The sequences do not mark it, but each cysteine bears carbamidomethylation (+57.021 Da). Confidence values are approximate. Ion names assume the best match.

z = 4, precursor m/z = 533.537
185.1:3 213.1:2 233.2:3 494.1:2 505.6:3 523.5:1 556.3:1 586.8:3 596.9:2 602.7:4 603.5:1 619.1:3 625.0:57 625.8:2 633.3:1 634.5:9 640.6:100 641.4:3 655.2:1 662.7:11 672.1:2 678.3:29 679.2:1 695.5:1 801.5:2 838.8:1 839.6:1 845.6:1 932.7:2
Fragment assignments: 602.7 [y15^3+], 640.6 [y16^3+], 678.3 [y17^3+], 213.1 [b2], 634.5 [y16-H2O^3+], 185.1 [a2]
Call: VLIENEK(+8)DHLSAEDVYLK(+8) - 0.99
Modifications: a heavy SILAC label on K7 and a heavy SILAC label on K18; Elemental formula: C82[13C]12H151N19[15N]4O32; Matched intensity: 58%; Cleavages seen: 3 of 17; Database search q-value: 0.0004; Protein match: Iron uptake regulatory protein (NWMN_1406, A0A0H3KGM3); Protein positions: 29-46; Protein's organism: Staphylococcus aureus; Observed mass: 2130.119 Da; Residues the ladder does not order: E4-K18

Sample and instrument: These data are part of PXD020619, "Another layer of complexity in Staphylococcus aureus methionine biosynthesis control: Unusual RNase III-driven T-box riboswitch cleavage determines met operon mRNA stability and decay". The sample comes from Staphylococcus aureus subsp. aureus str. Newman. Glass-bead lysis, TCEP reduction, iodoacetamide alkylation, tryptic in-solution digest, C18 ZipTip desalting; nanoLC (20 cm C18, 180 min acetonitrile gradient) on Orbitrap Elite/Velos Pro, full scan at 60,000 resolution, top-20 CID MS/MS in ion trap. Protease for the digest: trypsin. The method of fragmentation was CID. Fragment m/z values are accurate only to about 0.5.